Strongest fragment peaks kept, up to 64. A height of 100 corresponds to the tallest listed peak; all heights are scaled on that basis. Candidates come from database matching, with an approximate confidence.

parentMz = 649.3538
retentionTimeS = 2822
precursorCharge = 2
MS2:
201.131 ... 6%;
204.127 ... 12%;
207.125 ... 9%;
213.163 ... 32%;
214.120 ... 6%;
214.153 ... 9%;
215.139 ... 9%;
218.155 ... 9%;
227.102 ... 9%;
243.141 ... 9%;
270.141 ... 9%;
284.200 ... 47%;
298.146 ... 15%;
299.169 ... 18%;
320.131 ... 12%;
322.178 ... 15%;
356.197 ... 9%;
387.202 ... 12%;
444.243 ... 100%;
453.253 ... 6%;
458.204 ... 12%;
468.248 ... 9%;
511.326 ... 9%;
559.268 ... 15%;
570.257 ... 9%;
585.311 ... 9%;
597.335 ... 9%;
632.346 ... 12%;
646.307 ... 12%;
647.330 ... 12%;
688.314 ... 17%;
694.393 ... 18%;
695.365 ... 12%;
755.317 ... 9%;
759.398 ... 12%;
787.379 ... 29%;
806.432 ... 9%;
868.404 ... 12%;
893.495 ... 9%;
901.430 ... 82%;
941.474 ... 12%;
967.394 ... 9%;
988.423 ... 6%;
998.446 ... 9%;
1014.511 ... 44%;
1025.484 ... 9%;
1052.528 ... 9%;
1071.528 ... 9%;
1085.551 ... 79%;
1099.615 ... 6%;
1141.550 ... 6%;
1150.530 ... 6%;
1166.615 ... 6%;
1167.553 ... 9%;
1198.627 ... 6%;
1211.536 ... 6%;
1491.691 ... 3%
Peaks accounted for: [(444.243, "y4"), (901.430, "y8"), (1085.551, "y10"), (284.200, "b3"), (1014.511, "y9"), (213.163, "b2"), (787.379, "y7"), (688.314, "y6"), (559.268, "y5"), (227.102, "internal PE"), (511.326, "b5"), (214.120, "internal NV"), (1198.627, "y11")]
Suggested sequence: VIAINVEDPEAK
P(correct): 0.99
Formula: C57H96N14O20 | Theoretical neutral mass: 1296.6925 Da | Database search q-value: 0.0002 | Stretches of unproven order: P9-K12

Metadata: Organism: Oncorhynchus mykiss. Recorded for this sample: material: posterior intestinal mucosa; treatment: Yersinia ruckeri biotype 2 (A7959-11) bath exposure; time: 3 days post exposure; extract: FASP tryptic digest. Protein digestion was performed with trypsin. Spectra were acquired on TripleTOF 5600.